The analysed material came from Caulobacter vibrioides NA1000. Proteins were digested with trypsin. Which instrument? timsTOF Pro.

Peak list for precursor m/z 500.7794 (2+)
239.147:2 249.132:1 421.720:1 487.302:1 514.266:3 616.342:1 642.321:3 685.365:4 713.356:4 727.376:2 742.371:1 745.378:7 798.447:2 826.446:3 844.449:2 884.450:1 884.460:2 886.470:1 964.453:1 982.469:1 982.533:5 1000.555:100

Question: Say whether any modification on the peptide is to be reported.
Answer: No reportable modification.

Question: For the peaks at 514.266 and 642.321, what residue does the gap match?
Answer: The separation is 128.055, consistent with glutamine (Q) at residue mass 128.059.

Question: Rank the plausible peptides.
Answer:
1. VREEQALR 99%

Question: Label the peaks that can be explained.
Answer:
- b_2-17, 239.147
- y_4, 487.302
- b_4, 514.266
- y_5, 616.342
- b_5, 642.321
- a_6, 685.365
- b_6, 713.356
- y_6-18, 727.376
- y_6, 745.378
- a_7, 798.447
- b_7, 826.446
- y_7-17, 884.460
- precursor, 1000.555

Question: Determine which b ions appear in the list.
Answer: b4, b5, b6 and b7.

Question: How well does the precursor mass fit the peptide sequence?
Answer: Theoretical m/z 500.7803; mass error -1.9 ppm.